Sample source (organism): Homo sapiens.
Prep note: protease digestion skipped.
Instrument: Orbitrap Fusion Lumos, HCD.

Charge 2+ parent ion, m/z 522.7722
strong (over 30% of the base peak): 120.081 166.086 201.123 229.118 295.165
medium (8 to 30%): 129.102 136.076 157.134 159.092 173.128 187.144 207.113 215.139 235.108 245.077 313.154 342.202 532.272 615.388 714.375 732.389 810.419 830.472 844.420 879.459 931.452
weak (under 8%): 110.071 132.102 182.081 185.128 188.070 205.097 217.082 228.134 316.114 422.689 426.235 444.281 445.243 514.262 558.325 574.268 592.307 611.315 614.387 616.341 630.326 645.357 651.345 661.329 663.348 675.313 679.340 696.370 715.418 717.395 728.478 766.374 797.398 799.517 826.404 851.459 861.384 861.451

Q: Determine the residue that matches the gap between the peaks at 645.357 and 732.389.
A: The gap amounts to 87.032; the matching residue is serine (S) at residue mass 87.032.

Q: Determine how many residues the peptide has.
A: The peptide has 10 residues.

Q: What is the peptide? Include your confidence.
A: ISSKAASSFF, probability 99%

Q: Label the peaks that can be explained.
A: y_1 166.086; y_2 313.154; y_8 844.420; y_9 931.452; b_2 201.123; b_6 558.325; b_7 645.357; b_8 732.389; b_9 879.459; y_8-18 826.404; b_8-18 714.375; b_9-18 861.451; a_2 173.128; a_9 851.459; prec-17(2+) 514.262; int(SF-28) 207.113; int(SF) 235.108; imm. F 120.081

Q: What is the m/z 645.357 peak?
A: Ion: b_7. m/z: 645.357. Corresponds to the first 7 residues (ISSKAAS), charge 1+.

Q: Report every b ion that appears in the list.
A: b2, b6, b7, b8 and b9.